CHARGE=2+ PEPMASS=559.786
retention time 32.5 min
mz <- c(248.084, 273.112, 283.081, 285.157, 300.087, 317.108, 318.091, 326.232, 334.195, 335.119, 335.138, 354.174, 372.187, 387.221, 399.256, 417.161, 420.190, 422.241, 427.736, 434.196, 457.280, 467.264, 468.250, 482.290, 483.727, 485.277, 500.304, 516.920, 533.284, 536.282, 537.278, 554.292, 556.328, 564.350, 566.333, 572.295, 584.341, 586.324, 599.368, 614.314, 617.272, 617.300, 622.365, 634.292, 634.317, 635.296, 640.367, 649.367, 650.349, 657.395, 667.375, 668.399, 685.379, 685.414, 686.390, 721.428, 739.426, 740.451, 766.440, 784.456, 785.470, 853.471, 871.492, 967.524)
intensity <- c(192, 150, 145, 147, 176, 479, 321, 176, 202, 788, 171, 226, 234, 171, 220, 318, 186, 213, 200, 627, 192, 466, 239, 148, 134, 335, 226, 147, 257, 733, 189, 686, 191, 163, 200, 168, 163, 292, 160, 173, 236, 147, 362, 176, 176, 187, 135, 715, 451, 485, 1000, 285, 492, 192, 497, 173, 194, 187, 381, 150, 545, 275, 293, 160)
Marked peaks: 248.084 [y(2)]; 285.157 [b(3)]; 317.108 [y(3)-H2O]; 318.091 [y(3)-NH3]; 335.119 [y(3)]; 354.174 [b(4)-H2O]; 372.187 [b(4)]; 387.221 [int SIVS]; 417.161 [y(4)-NH3]; 434.196 [y(4)]; 467.264 [b(5)-H2O]; 468.250 [b(5)-NH3]; 485.277 [b(5)]; 554.292 [b(6)-H2O]; 572.295 [b(6)]; 617.272 [y(6)-NH3]; 634.292 [y(6)]; 657.395 [a(7)]; 667.375 [b(7)-H2O]; 685.379 [b(7)]; 766.440 [b(8)-H2O]; 784.456 [b(8)]; 853.471 [b(9)-H2O]; 871.492 [b(9)]; 967.524 [b(10)-H2O]
Shortlist: {"VGQSLSIVSND": "99%"}
Mods: none | Monoisotopic mass: 1117.5615 Da | From protein: Cell wall protein ECM33 (ECM33, P38248) | Precursor neutral mass: 1117.557 Da | Residues whose order the peaks leave open: V1-Q3, N10-D11

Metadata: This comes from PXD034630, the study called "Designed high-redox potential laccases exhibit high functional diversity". The sample originates from Saccharomyces cerevisiae. SDS-PAGE bands of N-deglycosylated Th3 laccase reduced, alkylated, in-gel trypsin digested, desalted; nanoUPLC on Aurora C18 column, 32 min gradient, timsTOF Pro DDA-PASEF. Sample conditions: material: gel band of secreted recombinant laccase; genotype: expressing PROSS-designed Trametes hirsuta laccase Th3; treatment: N-deglycosylation. Proteolysis: trypsin.